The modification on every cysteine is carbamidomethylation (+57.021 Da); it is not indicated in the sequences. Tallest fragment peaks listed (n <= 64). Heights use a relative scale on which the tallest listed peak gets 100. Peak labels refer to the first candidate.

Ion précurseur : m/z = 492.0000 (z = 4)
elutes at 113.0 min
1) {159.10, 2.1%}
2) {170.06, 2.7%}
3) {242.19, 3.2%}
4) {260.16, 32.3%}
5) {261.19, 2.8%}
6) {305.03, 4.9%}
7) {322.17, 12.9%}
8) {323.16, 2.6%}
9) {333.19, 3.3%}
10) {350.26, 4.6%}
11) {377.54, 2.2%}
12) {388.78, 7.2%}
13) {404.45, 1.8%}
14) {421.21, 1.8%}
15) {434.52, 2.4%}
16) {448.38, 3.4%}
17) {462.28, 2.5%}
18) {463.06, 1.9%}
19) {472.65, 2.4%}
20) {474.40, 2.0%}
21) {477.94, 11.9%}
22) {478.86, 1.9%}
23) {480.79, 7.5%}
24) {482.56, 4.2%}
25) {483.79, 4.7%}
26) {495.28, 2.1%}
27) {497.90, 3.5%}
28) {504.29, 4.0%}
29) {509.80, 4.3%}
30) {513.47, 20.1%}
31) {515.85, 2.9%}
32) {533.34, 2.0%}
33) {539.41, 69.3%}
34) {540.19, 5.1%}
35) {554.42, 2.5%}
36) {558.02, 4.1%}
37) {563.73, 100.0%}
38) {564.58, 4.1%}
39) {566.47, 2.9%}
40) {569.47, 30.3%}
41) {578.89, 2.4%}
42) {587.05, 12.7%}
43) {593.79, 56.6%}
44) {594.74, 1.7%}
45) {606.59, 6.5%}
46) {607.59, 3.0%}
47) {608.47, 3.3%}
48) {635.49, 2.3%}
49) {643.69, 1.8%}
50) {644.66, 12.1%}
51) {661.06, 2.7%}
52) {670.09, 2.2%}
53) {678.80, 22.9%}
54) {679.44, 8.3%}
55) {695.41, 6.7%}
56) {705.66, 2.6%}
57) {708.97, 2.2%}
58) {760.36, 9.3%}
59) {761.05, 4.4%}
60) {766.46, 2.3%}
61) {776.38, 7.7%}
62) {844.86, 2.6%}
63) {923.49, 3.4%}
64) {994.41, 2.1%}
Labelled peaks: 260.16 = y2, 322.17 = a2, 350.26 = b2, 421.21 = b3, 477.94 = y8^2, 513.47 = y9^2, 539.41 = y14^3, 569.47 = b14^3, 587.05 = y10^2, 593.79 = y15^3, 606.59 = b10^2, 644.66 = y11^2, 776.38 = b6-NH3, 923.49 = b7-NH3
Best candidate: WYAEKDFASLLHEDLK
Confidence: 99%
Modified residues: none
Precursor mass error: +1.5 ppm
Intensity explained: 50%
Bond coverage: 9 of 15
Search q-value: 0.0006
Protein match: Small ribosomal subunit protein uS3 (rpsC, A6QJ86)
Protein positions: 22-37
Species: Staphylococcus aureus
Measured neutral mass: 1963.971 Da

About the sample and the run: The sample under study is from Staphylococcus aureus subsp. aureus str. Newman. Proteolysis was carried out with trypsin. The data were collected using CID fragmentation. Fragment masses are of low resolution, good to about 0.5 m/z.